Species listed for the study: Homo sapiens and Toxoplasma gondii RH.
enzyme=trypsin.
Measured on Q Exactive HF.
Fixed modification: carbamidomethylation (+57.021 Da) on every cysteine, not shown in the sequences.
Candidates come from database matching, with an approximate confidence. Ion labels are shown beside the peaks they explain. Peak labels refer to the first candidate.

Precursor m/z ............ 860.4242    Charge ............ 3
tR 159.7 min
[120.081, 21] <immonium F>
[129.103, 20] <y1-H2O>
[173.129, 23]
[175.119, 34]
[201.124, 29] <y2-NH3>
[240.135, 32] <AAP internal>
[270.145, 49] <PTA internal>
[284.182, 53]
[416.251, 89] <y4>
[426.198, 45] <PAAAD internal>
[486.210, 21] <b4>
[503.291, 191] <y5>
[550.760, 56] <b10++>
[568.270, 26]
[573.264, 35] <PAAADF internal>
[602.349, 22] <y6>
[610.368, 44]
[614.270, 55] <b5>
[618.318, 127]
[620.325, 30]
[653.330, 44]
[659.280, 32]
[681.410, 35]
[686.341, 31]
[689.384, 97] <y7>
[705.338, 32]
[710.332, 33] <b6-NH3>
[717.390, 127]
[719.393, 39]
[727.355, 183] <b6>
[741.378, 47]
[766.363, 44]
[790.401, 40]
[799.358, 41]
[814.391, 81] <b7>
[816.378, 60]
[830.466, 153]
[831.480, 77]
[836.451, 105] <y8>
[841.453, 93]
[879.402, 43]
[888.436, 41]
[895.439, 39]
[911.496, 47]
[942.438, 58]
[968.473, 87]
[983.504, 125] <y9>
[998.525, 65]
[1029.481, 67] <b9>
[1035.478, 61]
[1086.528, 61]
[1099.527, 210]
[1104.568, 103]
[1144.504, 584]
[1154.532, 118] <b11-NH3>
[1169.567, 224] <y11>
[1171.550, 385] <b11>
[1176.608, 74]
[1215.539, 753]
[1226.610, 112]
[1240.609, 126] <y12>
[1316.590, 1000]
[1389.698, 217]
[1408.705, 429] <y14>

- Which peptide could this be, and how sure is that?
  NYHAQLSTNAAPAAADFFSVSPTAK
Match probability: 99%

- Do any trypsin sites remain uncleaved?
  Count: 0.

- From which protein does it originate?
  Uncharacterized protein (BN1205_075480, V4ZEE5, Toxoplasma gondii), residues 1737 to 1761.

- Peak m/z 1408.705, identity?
  The peak at m/z 1408.705 belongs to y14, i.e. the last 14 residues (PAAADFFSVSPTAK), charge 1+.

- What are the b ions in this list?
  b4, b5, b6, b7, b9, b10 and b11.